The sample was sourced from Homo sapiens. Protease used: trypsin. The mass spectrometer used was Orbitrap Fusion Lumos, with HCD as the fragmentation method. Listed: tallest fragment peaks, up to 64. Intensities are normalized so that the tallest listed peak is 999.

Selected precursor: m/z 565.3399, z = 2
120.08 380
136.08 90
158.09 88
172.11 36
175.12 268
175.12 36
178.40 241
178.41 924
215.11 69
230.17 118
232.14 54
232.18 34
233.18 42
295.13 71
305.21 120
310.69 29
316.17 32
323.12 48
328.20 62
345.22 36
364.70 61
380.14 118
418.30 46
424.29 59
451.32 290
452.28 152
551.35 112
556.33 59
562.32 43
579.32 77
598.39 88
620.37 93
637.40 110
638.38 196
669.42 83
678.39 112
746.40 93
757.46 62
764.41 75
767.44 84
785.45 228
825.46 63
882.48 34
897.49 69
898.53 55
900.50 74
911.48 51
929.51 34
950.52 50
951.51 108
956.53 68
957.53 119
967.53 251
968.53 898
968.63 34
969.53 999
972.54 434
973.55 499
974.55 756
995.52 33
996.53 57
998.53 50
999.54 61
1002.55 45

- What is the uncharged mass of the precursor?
  In daltons, 1128.665, from (m/z − 1.00728) × 2.

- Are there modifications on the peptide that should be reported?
  Yes, this peptide has a TMTpro tag on the N-terminus.

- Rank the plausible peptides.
  [+304.2071]-FVSFLGR [near certain]

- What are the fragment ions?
  120.08,Imm-F
175.12,y1
785.45,b4
638.38,b3
452.28,b1
305.21,intact tag
551.35,b2
678.39,y6
620.37,b3-H2O
158.09,y1-NH3
767.44,b4-H2O
579.32,y5
215.11,y2-NH3
757.46,a4
328.20,y3-NH3
556.33,p-H2O^2
424.29,a1
898.53,b5
232.14,y2
345.22,y3

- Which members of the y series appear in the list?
  y1, y2, y3, y5 and y6.